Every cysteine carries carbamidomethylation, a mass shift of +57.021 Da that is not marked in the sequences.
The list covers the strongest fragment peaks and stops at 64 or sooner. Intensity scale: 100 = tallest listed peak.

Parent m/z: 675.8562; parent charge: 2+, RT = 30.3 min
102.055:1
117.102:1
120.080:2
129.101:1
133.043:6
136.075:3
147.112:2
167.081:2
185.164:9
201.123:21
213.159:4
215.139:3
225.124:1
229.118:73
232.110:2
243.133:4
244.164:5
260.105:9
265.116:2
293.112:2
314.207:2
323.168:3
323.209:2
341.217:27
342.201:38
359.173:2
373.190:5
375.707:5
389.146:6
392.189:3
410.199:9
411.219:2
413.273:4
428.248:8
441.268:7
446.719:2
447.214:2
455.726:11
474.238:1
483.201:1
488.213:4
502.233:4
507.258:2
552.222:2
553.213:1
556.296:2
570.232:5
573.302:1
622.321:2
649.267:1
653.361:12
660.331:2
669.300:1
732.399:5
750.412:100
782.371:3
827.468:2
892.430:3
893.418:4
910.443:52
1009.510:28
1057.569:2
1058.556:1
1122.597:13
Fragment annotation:
| m/z | ion |
|---|---|
| 147.11 | y1 +K |
| 244.16 | y2 +P |
| 341.22 | y3 +P |
| 428.25 | y4 +S |
| 653.36 | y6 +PQ |
| 750.41 | y7 +P |
| 375.71 | y7²⁺ |
| 910.44 | y8 +C |
| 455.73 | y8²⁺ |
| 1009.51 | y9 +V |
| 1122.60 | y10 +I |
| 229.12 | b2 +VE |
| 342.20 | b3 +I |
| 441.27 | b4 +V |
| 129.10 | y1-H2O |
| 323.21 | y3-H2O |
| 411.22 | y4-NH3 |
| 732.40 | y7-H2O |
| 892.43 | y8-H2O |
| 893.42 | y8-NH3 |
| 446.72 | y8-H2O²⁺ |
| 447.21 | y8-NH3²⁺ |
| 201.12 | a2 |
| 314.21 | a3 |
| 413.27 | a4 |
| 185.16 | internal IV-CO |
| 213.16 | internal IV |
| 215.14 | internal EI-CO |
| 225.12 | internal EI-H2O |
| 232.11 | internal VC-CO |
| 243.13 | internal EI |
| 260.11 | internal VC |
| 323.17 | internal PPQ |
| 373.19 | internal IVC |
| 410.20 | internal PPQS |
| 483.20 | internal CPPQ |
| 502.23 | internal EIVC |
| 507.26 | internal PPQSP |
| 102.06 | imm. E |
| 133.04 | imm. C(cam) |
Interpretation: VEIVCPPQSPPK
Confidence in the match: 99%
Theoretical neutral mass: 1349.7013 Da
Bonds covered: 9 of 11
Observed mass: 1349.698 Da
Order not fixed by the main ion series: V1-E2, P7-Q8

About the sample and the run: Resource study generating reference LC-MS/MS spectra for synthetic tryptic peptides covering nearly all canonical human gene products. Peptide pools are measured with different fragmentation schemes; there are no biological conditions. Experimental condition: run type: standard. The method of fragmentation was HCD. The peptides are synthetic standards.